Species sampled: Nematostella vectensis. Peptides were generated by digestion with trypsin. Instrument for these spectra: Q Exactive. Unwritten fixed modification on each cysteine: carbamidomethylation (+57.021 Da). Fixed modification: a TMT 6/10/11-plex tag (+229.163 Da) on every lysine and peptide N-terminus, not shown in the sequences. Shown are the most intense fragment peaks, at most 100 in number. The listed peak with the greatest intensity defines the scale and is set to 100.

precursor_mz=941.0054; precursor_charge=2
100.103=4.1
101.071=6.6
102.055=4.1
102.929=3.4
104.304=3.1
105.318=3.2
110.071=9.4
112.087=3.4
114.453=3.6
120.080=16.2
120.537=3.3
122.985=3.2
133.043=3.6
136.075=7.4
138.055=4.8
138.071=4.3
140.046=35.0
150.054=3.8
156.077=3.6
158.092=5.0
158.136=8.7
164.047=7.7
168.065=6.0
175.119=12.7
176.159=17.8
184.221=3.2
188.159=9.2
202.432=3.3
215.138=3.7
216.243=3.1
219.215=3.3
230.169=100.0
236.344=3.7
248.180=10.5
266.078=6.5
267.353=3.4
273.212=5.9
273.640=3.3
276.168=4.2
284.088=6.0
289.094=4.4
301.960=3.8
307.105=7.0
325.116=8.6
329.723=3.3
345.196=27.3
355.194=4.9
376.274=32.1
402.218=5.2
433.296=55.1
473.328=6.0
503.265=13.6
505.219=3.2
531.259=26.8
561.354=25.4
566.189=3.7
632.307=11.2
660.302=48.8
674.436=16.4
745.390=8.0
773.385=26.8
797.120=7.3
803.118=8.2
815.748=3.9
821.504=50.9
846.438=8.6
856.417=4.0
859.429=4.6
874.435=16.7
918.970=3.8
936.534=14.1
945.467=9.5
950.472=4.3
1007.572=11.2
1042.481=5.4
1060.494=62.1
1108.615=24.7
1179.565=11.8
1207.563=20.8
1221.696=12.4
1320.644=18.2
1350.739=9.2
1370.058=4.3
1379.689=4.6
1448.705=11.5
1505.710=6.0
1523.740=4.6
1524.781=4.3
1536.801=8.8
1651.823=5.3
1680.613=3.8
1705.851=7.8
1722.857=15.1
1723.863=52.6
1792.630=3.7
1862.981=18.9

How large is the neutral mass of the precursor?
The calculation (m/z − 1.00728) × 2 returns 1879.996 Da.

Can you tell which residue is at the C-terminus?
It is lysine (K).

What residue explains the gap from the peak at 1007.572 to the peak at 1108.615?
gap=101.043; residue=threonine (T); residue mass=101.048

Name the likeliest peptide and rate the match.
DGEEITADFLQGK - confident

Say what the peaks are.
| m/z | ion |
|---|---|
| 101.071 | immonium Q |
| 102.055 | immonium E |
| 120.080 | immonium F |
| 215.138 | internal IT |
| 230.169 | tag ion |
| 345.196 | b1 |
| 376.274 | y1 |
| 402.218 | b2 |
| 433.296 | y2 |
| 503.265 | a3 |
| 531.259 | b3 |
| 561.354 | y3 |
| 632.307 | a4 |
| 660.302 | b4 |
| 674.436 | y4 |
| 745.390 | a5 |
| 773.385 | b5 |
| 821.504 | y5 |
| 846.438 | a6 |
| 856.417 | b6-18 |
| 874.435 | b6 |
| 936.534 | y6 |
| 945.467 | b7 |
| 1007.572 | y7 |
| 1042.481 | b8-18 |
| 1060.494 | b8 |
| 1108.615 | y8 |
| 1179.565 | a9 |
| 1207.563 | b9 |
| 1221.696 | y9 |
| 1320.644 | b10 |
| 1350.739 | y10 |
| 1448.705 | b11 |
| 1536.801 | y12 |

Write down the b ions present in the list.
b1, b2, b3, b4, b5, b6, b7, b8, b9, b10 and b11.